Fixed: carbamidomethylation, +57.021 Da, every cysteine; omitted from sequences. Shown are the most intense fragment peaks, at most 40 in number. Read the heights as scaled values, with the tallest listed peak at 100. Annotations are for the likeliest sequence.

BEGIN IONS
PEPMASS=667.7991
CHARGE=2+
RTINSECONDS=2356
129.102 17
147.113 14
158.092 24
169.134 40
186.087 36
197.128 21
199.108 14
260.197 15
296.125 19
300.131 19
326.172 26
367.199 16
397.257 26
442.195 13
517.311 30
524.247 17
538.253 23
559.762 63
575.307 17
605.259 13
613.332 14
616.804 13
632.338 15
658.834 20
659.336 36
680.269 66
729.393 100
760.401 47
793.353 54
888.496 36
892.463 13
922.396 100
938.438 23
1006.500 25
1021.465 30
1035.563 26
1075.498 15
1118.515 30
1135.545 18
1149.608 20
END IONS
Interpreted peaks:
- y(7), 922.396
- y(5), 680.269
- y(9)^2+, 559.762
- y(6), 793.353
- y(8), 1021.465
- y(9), 1118.515
- int. PVE, 326.172
- y(1)-NH3, 158.092
- b(3)-H2O, 296.125
Plausible peptides:
  ESPVELSCEER (99%)
Mods: only the fixed ones
Chemical formula: C53H87N15O23S
Error: +1.2 ppm
Protein match: Complement C3 (LOC714514, A0A5F7ZKP5)
Protein positions: 793-803
Taxon: Macaca mulatta
Stretches of unproven order: E1-S2, S7-R11
Probably mixed in: NANFKFTDHLK, 2+, precursor 667.85. Ions: y(1) 147.113, b(2) 186.087, y(2) 260.197, b(3) 300.131, y(3) 397.257, y(5) 613.332, y(6) 760.401, y(7) 888.496, b(8) 938.438, y(8) 1035.563, b(9) 1075.498, y(9) 1149.608

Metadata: The sample material stems from Macaca mulatta. The digesting enzyme was trypsin. MS/MS on Orbitrap Fusion Lumos, fragmentation by HCD.